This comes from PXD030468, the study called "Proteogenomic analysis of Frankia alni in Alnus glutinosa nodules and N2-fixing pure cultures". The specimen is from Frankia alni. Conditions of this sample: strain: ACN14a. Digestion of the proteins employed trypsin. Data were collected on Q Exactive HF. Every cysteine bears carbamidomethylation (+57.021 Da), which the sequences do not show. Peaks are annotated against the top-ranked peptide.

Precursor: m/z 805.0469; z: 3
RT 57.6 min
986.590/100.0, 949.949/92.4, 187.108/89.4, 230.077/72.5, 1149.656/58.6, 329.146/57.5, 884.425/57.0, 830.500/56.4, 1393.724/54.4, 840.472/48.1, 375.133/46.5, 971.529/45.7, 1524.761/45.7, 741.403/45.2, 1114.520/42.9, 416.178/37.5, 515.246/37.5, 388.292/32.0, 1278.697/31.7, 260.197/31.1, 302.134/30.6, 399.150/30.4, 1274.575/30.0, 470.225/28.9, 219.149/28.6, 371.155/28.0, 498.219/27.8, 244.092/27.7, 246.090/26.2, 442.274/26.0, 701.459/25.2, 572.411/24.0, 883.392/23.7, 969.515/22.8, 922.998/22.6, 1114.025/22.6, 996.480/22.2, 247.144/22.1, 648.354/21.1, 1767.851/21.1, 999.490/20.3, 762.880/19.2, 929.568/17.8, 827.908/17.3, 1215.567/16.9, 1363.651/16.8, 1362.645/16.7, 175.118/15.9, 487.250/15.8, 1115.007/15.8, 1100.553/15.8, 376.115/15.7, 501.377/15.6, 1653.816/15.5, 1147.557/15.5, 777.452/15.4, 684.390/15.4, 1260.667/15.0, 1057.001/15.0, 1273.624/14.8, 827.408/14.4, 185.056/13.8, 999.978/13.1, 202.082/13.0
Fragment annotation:
b2	187.108
DN-CO internal	202.082
DN internal	230.077
NE internal	244.092
MN internal	246.090
y2	260.197
b3	302.134
VDN internal	329.146
MNE internal	375.133
EMD internal	376.115
y3	388.292
b4-NH3	399.150
b4	416.178
a5	487.250
b5-NH3	498.219
y4	501.377
b5	515.246
y5	572.411
y6	701.459
y13++	762.880
y14++	827.408
y14++ 13C	827.908
y7	830.500
y15++	884.425
y8	929.568
y16++	949.949
y9	986.590
y17++	999.490
y19++	1114.025
y19++ 13C	1114.520
y10	1149.656
y11	1278.697
y12	1393.724
y13	1524.761
y14	1653.816
y15	1767.851
Matches:
1. SVDNVMNEMDEYGVEEALKIK [0.99]
PTMs: none
Formula: C102H165N25O38S2
Precursor error: -0.0 ppm
Bonds covered: 18 of 20
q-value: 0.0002
Protein's organism: Frankia alni
Precursor neutral mass: 2412.119 Da
Residues whose order the peaks leave open: S1-V2, I20-K21